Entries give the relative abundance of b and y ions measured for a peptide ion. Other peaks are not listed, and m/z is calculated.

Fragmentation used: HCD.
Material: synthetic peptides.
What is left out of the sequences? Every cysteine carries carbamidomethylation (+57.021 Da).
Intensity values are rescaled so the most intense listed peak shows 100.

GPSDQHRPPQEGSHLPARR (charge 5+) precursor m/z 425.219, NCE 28
(155.081 55.7) b2
(175.119 33.2) y1
(250.159 70.1) y4(2+)
(250.489 21.7) y6(3+)
(298.507 18.5) y8(3+)
(306.701 29.4) y5(2+)
(447.257 62.5) y8(2+)
(448.909 52.1) y12(3+)
(499.310 77.6) y4
(500.943 63.7) y13(3+)
(511.778 50.2) y9(2+)
(546.629 100.0) y14(3+)
(550.765 14.9) b10(2+)
(589.315 43.8) y15(3+)
(624.334 19.9) y11(2+)
(627.658 30.0) y16(3+)

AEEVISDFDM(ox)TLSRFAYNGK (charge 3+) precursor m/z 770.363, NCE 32
(147.113 26.0) y1
(201.087 97.5) b2
(204.134 26.4) y2
(318.177 25.7) y3
(330.130 100.0) b3
(429.198 42.0) b4
(481.241 16.5) y4
(783.375 13.6) y13(2+)
(840.888 27.8) y14(2+)
(855.447 9.5) y7
(884.404 88.7) y15(2+)
(940.946 56.4) y16(2+)
(990.480 17.1) y17(2+)
(1055.001 16.9) y18(2+)
(1156.611 11.8) y10
(1418.673 8.7) y12

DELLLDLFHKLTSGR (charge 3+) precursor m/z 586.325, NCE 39
(175.119 37.0) y1
(245.077 100.0) b2
(319.172 12.1) y3
(358.161 25.0) b3
(399.733 29.1) y7(2+)
(420.220 24.2) y4
(473.267 15.4) y8(2+)
(529.809 16.0) y9(2+)
(533.304 45.8) y5
(587.322 20.6) y10(2+)
(643.864 30.0) y11(2+)
(661.399 51.8) y6
(700.406 23.3) y12(2+)
(756.948 4.0) y13(2+)
(798.458 54.3) y7
(945.526 31.8) y8
(1058.611 11.6) y9
(1173.637 12.0) y10

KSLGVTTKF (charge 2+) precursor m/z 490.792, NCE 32
(166.086 64.4) y1
(216.134 18.5) b2
(294.181 71.5) y2
(329.218 17.7) b3
(386.240 5.2) b4
(395.229 28.0) y3
(408.253 5.0) b8(2+)
(485.308 39.3) b5
(496.277 36.9) y4
(586.356 30.3) b6
(595.345 7.6) y5
(652.366 51.6) y6
(687.404 70.5) b7
(765.451 41.3) y7
(815.499 27.4) b8
(852.483 100.0) y8